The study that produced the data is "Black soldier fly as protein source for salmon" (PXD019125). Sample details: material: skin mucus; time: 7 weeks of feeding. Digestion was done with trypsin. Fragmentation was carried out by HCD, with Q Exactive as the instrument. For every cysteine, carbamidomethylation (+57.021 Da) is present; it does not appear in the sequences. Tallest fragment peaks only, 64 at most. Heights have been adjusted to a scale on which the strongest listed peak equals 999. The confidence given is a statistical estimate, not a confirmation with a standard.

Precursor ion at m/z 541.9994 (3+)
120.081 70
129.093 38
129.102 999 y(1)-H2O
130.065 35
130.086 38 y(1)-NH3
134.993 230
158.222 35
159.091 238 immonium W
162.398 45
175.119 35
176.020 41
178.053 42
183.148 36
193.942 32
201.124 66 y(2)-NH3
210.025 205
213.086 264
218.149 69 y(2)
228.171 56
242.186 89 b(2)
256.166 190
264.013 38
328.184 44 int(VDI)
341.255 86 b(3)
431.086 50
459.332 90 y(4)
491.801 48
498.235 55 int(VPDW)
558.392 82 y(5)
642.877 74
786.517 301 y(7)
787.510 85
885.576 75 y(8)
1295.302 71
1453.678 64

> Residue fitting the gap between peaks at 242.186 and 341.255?
Gap 99.069: valine (V), residue mass 99.068.

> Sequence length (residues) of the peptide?
14 residues in total.

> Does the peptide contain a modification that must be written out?
No, there is none to report.

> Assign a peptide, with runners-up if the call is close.
1. LKVPDWVDIVKLAK (99%)

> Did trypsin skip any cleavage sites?
Count: 2. Location: after K2 and K11.

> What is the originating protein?
Small ribosomal subunit protein eS19 (RS19, C0H7C4), residues 28 to 41; it is shared, with other genes numbering 1.